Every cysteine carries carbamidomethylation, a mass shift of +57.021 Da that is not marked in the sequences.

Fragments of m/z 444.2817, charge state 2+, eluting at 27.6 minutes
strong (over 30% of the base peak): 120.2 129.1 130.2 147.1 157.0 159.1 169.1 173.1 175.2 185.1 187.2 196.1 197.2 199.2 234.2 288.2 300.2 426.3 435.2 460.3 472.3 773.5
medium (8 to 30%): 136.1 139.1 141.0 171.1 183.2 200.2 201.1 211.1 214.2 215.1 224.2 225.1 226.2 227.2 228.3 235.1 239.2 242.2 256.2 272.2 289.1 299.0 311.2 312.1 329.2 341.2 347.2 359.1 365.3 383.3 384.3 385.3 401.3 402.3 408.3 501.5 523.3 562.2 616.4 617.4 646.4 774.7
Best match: QLSVLLSK - 99%
Chemical formula: C40H74N10O12
Monoisotopic mass: 886.5488 Da
Precursor error: +0.1 ppm
Matched intensity: 25%
Bond coverage: 6 of 7
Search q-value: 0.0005
Source protein: Dual-specificity RNA methyltransferase RlmN (rlmN, P57373)
Position in protein: 289-296
Measured neutral mass: 886.549 Da
Order not shown by the fragments: Q1-L2
Fragment matches: y(1) at 147.1, y(2) at 234.2, y(3) at 347.2, y(4) at 460.3, y(6) at 646.4, b(2) at 242.2, b(3) at 329.2, y(1)-H2O at 129.1, b(2)-H2O at 224.2, b(3)-H2O at 311.2, b(3)-NH3 at 312.1, b(5)-H2O at 523.3, a(2) at 214.2, parent-H2O^2+ at 435.2

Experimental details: Source organism: Buchnera aphidicola str. APS (Acyrthosiphon pisum). Tests a procedure to isolate flagellum basal body complexes from the membrane of the aphid endosymbiont Buchnera aphidicola. Samples were taken at five successive purification steps (lysate, pH 10, first spin, third spin, final pellet) and analysed by proteomics to follow the enrichment of flagellum-related proteins. Recorded for this sample: strain: APS (symbiont of Acyrthosiphon pisum); material: Buchnera cells isolated from pea aphids; host: Acyrthosiphon pisum line LSR1, 4th instar. enzyme=trypsin. Instrument used: Orbitrap Fusion. The fragment scans are low resolution (about ±0.5 m/z).